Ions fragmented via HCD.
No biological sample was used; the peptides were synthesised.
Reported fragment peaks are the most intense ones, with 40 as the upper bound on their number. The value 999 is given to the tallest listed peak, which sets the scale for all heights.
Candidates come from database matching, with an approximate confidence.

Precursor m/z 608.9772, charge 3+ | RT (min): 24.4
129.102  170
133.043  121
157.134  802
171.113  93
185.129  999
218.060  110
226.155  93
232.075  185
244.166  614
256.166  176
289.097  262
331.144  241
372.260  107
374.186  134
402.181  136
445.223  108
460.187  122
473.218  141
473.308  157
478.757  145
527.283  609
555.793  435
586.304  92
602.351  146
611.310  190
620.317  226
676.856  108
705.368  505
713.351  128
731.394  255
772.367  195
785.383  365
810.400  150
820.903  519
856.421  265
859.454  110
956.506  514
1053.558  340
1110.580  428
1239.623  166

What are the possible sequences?
LAAC(cam)GLEGPPQEETKPK
Confidence: 0.99

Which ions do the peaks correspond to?
y1-H2O 129.102
immonium C(cam) 133.043
a2 157.134
GL internal 171.113
b2 185.129
C(cam)G internal 218.060
y2-H2O 226.155
AC(cam) internal 232.075
y2 244.166
b3 256.166
AC(cam)G internal 289.097
C(cam)GL internal 331.144
y3 372.260
AC(cam)GL internal 402.181
a5 445.223
C(cam)GLE internal 460.187
b5 473.218
y4 473.308
y8(2+) 478.757
y9(2+) 527.283
y10(2+) 555.793
b6 586.304
y5 602.351
y11-H2O(2+) 611.310
y11(2+) 620.317
y12(2+) 676.856
y13(2+) 705.368
PQEETK internal 713.351
y6 731.394
b8 772.367
y14(2+) 785.383
y15(2+) 820.903
y16(2+) 856.421
y7 859.454
y8 956.506
y9 1053.558
y10 1110.580
y11 1239.623

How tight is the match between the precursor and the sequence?
Compared with the calculated m/z (608.9769), the error amounts to +0.6 ppm.

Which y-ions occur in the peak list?
y2, y3, y4, y5, y6, y7, y8, y9, y10, y11, y12, y13, y14, y15 and y16.